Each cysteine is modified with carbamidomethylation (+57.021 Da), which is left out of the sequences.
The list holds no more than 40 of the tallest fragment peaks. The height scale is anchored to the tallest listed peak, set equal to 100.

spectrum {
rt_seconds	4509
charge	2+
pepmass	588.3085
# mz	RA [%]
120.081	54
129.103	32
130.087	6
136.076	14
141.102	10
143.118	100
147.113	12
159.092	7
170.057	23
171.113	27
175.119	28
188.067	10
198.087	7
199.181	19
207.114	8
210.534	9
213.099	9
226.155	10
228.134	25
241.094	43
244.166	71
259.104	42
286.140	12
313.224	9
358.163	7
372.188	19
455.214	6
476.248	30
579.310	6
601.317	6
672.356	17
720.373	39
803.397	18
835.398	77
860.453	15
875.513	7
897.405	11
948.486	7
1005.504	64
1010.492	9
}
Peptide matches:
1. GIGIDMLSVDR (99%)
Calculated monoisotopic mass: 1174.6016 Da
Explained intensity: 46%
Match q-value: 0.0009
Observed mass: 1174.602 Da
Stretches of unproven order: G1-I2, M6-L7, S8-D10
Ions assigned: 143.12 (a2); 171.11 (b2); 175.12 (y1); 228.13 (b3); 286.14 (internal GID); 372.19 (y3-NH3); 476.25 (y4); 720.37 (y6); 835.40 (y7); 948.49 (y8); 1005.50 (y9)

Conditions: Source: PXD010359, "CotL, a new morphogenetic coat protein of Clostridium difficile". Sample source (organism): Clostridioides difficile 630. Sample conditions: strain: 630; material: spores; extract: total spore proteins, urea 8 M. Digestion enzyme: trypsin. Instrument: Q Exactive HF (fragmentation by HCD).